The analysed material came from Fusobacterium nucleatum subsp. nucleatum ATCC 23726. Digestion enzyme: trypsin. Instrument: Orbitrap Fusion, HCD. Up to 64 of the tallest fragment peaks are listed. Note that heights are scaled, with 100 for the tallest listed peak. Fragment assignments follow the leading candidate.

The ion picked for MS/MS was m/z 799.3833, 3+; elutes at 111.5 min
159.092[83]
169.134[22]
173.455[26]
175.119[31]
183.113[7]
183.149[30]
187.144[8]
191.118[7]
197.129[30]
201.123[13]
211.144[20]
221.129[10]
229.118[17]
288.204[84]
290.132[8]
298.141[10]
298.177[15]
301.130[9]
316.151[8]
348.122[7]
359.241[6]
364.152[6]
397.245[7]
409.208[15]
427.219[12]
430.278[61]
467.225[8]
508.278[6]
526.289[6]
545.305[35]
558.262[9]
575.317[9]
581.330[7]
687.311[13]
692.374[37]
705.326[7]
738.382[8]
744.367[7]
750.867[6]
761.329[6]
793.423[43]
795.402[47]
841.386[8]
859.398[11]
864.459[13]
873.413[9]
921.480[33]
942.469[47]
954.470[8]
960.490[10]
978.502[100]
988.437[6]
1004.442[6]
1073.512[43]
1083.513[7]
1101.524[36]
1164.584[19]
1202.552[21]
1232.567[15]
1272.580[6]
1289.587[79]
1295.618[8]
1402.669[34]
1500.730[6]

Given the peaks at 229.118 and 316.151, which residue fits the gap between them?
The interval measures 87.033 and matches serine (S), residue mass 87.032.

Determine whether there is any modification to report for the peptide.
No reportable modification.

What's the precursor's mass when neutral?
The expression (m/z − 1.00728) × 3 evaluates to 2395.128 Da.

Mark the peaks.
175.119 y1
288.204 y2
359.241 y3
430.278 y4
545.305 y5
692.374 y6
793.423 y7
864.459 y8
921.480 y9
978.502 y10
1164.584 y11
1295.618 y12
229.118 b2
316.151 b3
859.398 b8
1101.524 b10
1232.567 b11
960.490 y10-H2O
298.141 b3-H2O
841.386 b8-H2O
954.470 b9-H2O
1083.513 b10-H2O
201.123 a2
301.130 YH internal
364.152 TFD internal
467.225 HSLE internal
159.092 Imm-W

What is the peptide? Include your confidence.
LDSVGYHSLEMWGGATFDAALR
Confidence in the match: high
Probable second peptide in the scan: VPLSEMFGYATDLR/2 at m/z 799.90, with b2 197.129, b4 397.245, b5 526.289, y5 575.317, y6 738.382, y7 795.402, y8 942.469, y9 1073.512, y10 1202.552, y11 1289.587, y12 1402.669